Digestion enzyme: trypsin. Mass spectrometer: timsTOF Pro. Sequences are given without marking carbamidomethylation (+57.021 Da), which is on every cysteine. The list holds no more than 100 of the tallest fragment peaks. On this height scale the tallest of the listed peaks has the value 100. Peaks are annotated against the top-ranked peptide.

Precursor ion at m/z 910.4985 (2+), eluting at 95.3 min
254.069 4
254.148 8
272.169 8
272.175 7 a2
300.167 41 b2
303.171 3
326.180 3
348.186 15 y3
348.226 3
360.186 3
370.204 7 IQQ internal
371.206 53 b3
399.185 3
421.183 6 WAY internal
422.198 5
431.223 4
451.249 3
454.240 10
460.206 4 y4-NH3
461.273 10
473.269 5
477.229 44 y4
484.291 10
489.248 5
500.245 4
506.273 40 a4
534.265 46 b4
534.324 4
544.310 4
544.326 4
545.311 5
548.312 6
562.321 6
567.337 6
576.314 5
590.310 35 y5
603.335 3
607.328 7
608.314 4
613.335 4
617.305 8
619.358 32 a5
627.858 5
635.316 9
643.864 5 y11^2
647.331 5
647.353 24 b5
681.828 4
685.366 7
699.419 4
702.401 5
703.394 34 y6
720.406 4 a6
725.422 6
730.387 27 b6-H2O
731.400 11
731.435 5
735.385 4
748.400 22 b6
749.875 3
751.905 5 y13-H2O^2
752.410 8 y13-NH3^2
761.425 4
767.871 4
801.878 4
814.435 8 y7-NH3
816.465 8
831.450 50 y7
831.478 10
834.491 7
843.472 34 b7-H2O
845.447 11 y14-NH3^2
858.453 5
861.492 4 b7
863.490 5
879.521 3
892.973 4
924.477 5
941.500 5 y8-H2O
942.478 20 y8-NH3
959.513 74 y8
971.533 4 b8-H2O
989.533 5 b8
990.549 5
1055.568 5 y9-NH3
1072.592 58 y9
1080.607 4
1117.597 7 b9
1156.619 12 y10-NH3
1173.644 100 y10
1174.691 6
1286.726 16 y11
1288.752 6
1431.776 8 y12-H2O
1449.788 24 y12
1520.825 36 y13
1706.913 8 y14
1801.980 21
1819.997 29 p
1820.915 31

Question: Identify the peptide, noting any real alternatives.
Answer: LWAYLTIQQLLENSK (confidence 0.99)